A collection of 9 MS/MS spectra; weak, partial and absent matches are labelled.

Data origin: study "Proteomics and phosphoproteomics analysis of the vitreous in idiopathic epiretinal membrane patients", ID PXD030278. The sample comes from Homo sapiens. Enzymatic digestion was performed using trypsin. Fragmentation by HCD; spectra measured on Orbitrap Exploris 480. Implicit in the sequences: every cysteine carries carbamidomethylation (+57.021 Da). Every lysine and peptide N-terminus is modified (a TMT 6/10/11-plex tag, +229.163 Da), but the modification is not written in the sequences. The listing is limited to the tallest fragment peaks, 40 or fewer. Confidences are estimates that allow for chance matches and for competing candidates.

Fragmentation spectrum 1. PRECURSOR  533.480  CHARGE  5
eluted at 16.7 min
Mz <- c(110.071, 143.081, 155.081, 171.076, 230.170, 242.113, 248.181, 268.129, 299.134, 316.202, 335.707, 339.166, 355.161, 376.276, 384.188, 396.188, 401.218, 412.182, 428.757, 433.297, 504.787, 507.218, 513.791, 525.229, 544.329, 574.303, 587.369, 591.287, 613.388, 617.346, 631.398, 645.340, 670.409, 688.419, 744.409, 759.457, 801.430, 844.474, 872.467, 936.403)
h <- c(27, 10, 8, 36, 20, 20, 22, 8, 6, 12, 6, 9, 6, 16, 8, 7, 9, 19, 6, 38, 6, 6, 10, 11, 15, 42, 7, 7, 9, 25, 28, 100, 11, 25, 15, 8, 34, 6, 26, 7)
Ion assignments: y1 (376.276) | y2 (433.297) | y4 (631.398) | y4(2+) (316.202) | y5 (688.419) | y6 (759.457) | y7(2+) (428.757) | y9(2+) (513.791) | b4 (574.303) | b5 (645.340) | b6 (744.409) | b7 (801.430) | b8 (872.467) | y4-H2O (613.388) | y5-H2O (670.409) | y5-H2O(2+) (335.707) | y9-H2O(2+) (504.787) | a5 (617.346) | a8 (844.474) | int(P[Oxidation]G-CO) (143.081) | int(GP) (155.081) | int(P[Oxidation]G) (171.076) | int(GAP[Oxidation]) (242.113) | int(P[Oxidation]GP) (268.129) | int(GAP[Oxidation]G) (299.134) | int(AP[Oxidation]GP) (339.166) | int(P[Oxidation]GAP[Oxidation]) (355.161) | int(P[Oxidation]GPAG) (396.188) | int(P[Oxidation]GAP[Oxidation]G) (412.182) | int(P[Oxidation]GPP[Oxidation]GS) (525.229) | cleaved tag (230.170)
Best hit: GETGAVGAP[Oxidation]GAP[Oxidation]GPP[Oxidation]GSP[Oxidation]GPAGPTGK (confidence 30%); or another sequence or form (confidence 70%)

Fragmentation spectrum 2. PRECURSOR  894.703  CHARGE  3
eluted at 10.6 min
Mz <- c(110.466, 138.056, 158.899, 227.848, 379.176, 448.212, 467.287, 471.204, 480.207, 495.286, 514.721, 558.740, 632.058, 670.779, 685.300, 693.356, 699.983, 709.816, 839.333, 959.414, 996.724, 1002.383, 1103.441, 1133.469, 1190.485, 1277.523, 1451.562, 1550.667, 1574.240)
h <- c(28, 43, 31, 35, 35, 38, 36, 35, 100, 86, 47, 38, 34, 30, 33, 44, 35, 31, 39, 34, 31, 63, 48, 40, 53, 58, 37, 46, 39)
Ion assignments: y6 (839.333) | y7 (1002.383) | y8 (1103.441) | y9 (1190.485) | y10 (1277.523) | y12 (1451.562) | b2 (495.286) | b4(2+) (379.176) | b6 (959.414) | b6(2+) (480.207) | b8 (1133.469) | b6-H2O(2+) (471.204) | b7-H2O(2+) (514.721) | a2 (467.287)
Best hit: QHM[Oxidation]DSDSSPSSSSTYCNQMMR picked at isotope +1 (confidence 99%)
Bonds covered: 10 of 20
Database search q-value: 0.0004
Stretches of unproven order: Q1-H2, M3-D4, S5-D6, C16-R21

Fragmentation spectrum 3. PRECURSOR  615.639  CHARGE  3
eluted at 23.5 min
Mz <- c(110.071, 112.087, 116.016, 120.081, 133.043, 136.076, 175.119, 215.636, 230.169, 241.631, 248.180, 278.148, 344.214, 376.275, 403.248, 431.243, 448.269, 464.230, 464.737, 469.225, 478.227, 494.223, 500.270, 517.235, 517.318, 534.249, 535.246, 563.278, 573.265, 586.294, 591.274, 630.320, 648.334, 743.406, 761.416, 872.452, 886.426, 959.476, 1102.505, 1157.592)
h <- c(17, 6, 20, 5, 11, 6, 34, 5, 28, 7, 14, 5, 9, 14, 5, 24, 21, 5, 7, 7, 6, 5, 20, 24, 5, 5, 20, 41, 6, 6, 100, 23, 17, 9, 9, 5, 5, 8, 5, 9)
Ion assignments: y1 (175.119) | y4 (478.227) | y5 (535.246) | y6 (648.334) | y7 (761.416) | y8 (872.452) | y9 (959.476) | y11 (1157.592) | b1 (344.214) | b2 (431.243) | b3 (591.274) | b6 (886.426) | y5-H2O (517.235) | y6-H2O (630.320) | y7-H2O (743.406) | b3-H2O (573.265) | a2 (403.248) | a3 (563.278) | int(PPTSE[Dehydrated]) (494.223) | imm R-NH3 (112.087) | imm C(cam) (133.043) | cleaved tag (230.169)
Best hit: NSCPPTSE[Dehydrated]LLGTSDR (confidence 40%); or NSCPPTS[Dehydrated]ELLGTSDR (confidence 10%); or NSCPPTSELLGT[Dehydrated]SDR (confidence 10%); or NSCPPTSELLGTSD[Dehydrated]R (confidence 5%); or another sequence or form (confidence 35%)
These differ only in where the modification sits.

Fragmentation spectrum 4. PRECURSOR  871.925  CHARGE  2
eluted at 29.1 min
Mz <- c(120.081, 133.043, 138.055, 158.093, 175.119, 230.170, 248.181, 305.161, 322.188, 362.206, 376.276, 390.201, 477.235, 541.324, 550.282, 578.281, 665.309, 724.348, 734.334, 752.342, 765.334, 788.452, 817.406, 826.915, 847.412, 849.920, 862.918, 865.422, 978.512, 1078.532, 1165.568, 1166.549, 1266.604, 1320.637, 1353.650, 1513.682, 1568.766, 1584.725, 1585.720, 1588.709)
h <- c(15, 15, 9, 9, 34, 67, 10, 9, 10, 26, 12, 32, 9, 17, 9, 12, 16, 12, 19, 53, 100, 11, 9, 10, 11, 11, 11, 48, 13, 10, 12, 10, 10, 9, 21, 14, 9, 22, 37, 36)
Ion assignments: y1 (175.119) | y2 (322.188) | y6 (765.334) | y9 (1078.532) | y10 (1165.568) | y11 (1266.604) | y12 (1353.650) | b1 (390.201) | b2 (477.235) | b3 (578.281) | b4 (665.309) | b5 (752.342) | b6 (865.422) | b7 (978.512) | y1-NH3 (158.093) | y2-NH3 (305.161) | b5-H2O (734.334) | b6-H2O (847.412) | a1 (362.206) | a3 (550.282) | a5 (724.348) | precursor-H2O(2+) (862.918) | imm F (120.081) | imm C(cam) (133.043) | cleaved tag (230.170)
Best hit: CSTSSLLEACT[Dehydrated]FR (confidence 50%); or CSTSSLLE[Dehydrated]ACTFR (confidence 40%)
These differ only in where the modification sits.

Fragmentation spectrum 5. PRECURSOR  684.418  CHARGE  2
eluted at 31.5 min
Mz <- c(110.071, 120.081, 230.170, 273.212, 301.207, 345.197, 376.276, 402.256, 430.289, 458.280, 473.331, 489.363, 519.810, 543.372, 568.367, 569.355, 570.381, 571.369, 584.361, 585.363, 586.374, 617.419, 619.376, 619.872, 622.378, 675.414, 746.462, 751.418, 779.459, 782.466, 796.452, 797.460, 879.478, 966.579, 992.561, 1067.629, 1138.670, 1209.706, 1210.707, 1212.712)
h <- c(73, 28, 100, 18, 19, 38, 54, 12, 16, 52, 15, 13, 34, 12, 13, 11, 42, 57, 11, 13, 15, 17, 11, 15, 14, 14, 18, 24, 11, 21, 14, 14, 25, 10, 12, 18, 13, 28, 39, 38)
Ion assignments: y1 (376.276) | y2 (473.331) | y3 (586.374) | y5 (797.460) | b1 (345.197) | b2 (458.280) | b3 (571.369) | b5 (782.466) | b7 (992.561) | y3-H2O (568.367) | y3-NH3 (569.355) | a2 (430.289) | a3 (543.372) | precursor-H2O(2+) (675.414) | cleaved tag (230.170)
Best hit: DLLPNP[Oxidation]PK (confidence 70%); or another sequence or form (confidence 30%)

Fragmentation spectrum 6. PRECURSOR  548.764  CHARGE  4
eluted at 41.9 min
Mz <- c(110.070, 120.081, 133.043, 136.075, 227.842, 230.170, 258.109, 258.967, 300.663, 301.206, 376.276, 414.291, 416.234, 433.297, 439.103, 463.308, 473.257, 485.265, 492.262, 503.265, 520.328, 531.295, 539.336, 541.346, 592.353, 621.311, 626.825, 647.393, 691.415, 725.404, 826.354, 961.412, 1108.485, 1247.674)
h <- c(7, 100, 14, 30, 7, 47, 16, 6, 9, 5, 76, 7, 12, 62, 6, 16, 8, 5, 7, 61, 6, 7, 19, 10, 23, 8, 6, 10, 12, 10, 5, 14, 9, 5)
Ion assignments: y1 (376.276) | y2 (433.297) | y4 (647.393) | b1 (301.206) | b2 (416.234) | b3 (503.265) | b7 (961.412) | b8 (1108.485) | y3-NH3 (531.295) | imm F (120.081) | imm C(cam) (133.043) | cleaved tag (230.170)
Best hit: ADSPMDDFFQCVN[Deamidated]GK picked at isotope +2 (confidence 90%)
Bonds covered: 8 of 14
Stretches of unproven order: P4-D7, F9-C11, V12-N13

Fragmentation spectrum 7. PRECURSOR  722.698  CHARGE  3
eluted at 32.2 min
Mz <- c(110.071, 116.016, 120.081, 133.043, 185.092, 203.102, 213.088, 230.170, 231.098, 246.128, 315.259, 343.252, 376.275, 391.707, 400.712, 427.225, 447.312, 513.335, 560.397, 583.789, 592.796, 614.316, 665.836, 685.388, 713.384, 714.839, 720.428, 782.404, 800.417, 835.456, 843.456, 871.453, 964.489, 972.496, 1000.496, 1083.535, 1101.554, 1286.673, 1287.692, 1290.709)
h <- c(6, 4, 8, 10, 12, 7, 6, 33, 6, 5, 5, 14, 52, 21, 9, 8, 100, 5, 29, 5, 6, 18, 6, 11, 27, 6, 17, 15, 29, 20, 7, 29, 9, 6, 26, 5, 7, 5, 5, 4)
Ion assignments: y1 (376.275) | y2 (447.312) | y3 (560.397) | y4 (720.428) | y5 (835.456) | y6 (964.489) | b1 (343.252) | b3 (614.316) | b4 (713.384) | b5 (800.417) | b6 (871.453) | b7 (1000.496) | b5-H2O (782.404) | b8-H2O (1083.535) | a1 (315.259) | a4 (685.388) | a6 (843.456) | a7 (972.496) | int(TT-H2O) (185.092) | int(TT) (203.102) | int(ET-H2O) (213.088) | int(ET) (231.098) | imm C(cam) (133.043) | cleaved tag (230.170)
Best hit: IE[Dehydrated]CVSAETTEDCIAK (confidence 90%)
Bonds covered: 12 of 14
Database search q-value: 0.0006
Stretches of unproven order: E2-C3

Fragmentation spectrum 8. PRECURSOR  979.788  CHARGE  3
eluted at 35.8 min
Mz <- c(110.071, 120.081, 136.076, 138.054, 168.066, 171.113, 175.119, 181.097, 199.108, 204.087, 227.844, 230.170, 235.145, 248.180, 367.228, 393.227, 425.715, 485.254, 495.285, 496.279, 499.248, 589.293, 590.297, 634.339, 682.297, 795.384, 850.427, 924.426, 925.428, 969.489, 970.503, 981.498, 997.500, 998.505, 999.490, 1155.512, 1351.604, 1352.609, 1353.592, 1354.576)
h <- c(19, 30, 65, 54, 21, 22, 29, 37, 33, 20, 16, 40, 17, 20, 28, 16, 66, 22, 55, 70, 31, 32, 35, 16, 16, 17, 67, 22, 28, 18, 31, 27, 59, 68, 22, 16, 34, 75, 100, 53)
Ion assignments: y1 (175.119) | y3 (393.227) | y5 (682.297) | y6 (795.384) | y7 (924.426) | y11 (1351.604) | b1 (367.228) | b2 (495.285) | b5 (850.427) | b5(2+) (425.715) | b6 (997.500) | b6(2+) (499.248) | b8-H2O(2+) (589.293) | int(PT-CO) (171.113) | int(PT-H2O) (181.097) | int(PT) (199.108) | imm H (110.071) | imm F (120.081) | imm Y (136.076) | cleaved tag (230.170) | b6 M+1 (998.505)
Best hit: HQPQ[Deamidated]EFPTYVEPTNDEICEAFR (confidence 50%); or HQ[Deamidated]PQEFPTYVEPTNDEICEAFR (confidence 35%); or another sequence or form (confidence 15%)
These differ only in where the modification sits.

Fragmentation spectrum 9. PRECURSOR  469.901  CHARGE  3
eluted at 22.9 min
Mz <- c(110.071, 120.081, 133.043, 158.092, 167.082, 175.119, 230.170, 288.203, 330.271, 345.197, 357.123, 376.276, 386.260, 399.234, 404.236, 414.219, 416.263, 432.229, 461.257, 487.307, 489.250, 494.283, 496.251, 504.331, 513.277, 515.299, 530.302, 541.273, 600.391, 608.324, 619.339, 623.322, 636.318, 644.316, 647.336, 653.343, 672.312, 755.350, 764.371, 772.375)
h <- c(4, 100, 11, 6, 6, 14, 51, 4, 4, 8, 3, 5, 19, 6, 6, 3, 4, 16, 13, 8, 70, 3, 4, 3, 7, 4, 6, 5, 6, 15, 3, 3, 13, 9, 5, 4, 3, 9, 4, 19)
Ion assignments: no ion series assigned
Best hit: no reliable match